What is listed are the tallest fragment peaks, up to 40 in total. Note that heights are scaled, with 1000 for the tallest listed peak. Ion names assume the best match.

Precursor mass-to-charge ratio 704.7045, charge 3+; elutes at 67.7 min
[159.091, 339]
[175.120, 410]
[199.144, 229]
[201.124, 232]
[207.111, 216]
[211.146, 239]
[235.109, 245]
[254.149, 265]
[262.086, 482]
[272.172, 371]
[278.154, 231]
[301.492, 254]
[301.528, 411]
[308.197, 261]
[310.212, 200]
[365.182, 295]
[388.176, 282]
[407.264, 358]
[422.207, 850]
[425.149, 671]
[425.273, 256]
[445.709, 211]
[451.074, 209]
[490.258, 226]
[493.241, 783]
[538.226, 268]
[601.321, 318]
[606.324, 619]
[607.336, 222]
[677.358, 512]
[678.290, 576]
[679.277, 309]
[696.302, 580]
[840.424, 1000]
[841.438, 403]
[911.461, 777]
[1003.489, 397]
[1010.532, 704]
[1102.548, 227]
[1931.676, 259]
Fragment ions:
278.15,y2 +MK
365.18,y3 +S
422.21,y4 +G
493.24,y5 +A
606.32,y6 +L
677.36,y7 +A
840.42,y8 +Y
911.46,y9 +A
1010.53,y10 +V
262.09,b2 +M(ox)N
425.15,b3 +Y
538.23,b4 +L
696.30,b6 +AS
1003.49,b9 +PPL
1102.55,b10 +V
678.29,b6-H2O
679.28,b6-NH3
199.14,internal-VV
308.20,internal-PPL
310.21,internal-PLV
407.26,internal-PPLV
Peptide matches:
1. M(ox)NYLASPPLVVAYALAGSMK (secure)
Chemical formula: C96H154N22O27S2
Explained intensity: 66%
Backbone bonds with an ion: 14 of 19
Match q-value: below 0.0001
From protein: Aconitate hydratase (acnA, A0ABY6IE04)
Location: 562-581
Organism: Streptomyces peucetius
Observed mass: 2111.092 Da
Residues whose order the peaks leave open: M1-N2, A5-S6, P7-L9, M19-K20

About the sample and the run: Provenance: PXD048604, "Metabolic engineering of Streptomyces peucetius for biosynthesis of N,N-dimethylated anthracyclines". Material from Streptomyces peucetius subsp. caesius was analysed. Proteolysis: trypsin. Spectra were recorded on Q Exactive HF using HCD fragmentation.